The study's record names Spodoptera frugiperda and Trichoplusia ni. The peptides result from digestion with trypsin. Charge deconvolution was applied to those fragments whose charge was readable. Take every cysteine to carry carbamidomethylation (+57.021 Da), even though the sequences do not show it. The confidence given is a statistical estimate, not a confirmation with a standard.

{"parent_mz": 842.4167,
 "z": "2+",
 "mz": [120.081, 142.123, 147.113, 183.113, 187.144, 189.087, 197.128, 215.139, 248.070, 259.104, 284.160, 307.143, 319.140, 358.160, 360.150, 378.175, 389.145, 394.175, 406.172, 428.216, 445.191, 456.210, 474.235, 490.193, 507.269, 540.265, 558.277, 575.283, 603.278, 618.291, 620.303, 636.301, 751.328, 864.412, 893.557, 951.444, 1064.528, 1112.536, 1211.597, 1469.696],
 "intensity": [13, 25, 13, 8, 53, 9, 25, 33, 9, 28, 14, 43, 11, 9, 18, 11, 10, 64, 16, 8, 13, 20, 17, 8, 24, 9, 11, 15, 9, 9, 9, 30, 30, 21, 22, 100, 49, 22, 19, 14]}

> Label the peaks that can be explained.
immonium F at 120.08; y1 at 147.11; a2 at 187.14; internal TS at 189.09; b2-H2O at 197.13; b2 at 215.14; internal SC at 248.07; internal SGN at 259.10; b3-H2O at 284.16; y2 at 307.14; internal GNF at 319.14; internal LDE at 358.16; internal TSGN at 360.15; y3 at 394.18; internal SGNF at 406.17; internal SLDE at 445.19; b5-NH3 at 456.21; internal ELSC at 490.19; b6-NH3 at 603.28; y5-H2O at 618.29; b6 at 620.30; y5 at 636.30; y6 at 751.33; y7 at 864.41; y8 at 951.44; y9 at 1064.53; y10 at 1211.60; y13 at 1469.70

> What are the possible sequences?
1) ITSGNFISLDELSCK (prob. 99%)

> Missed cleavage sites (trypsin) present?
Zero missed sites.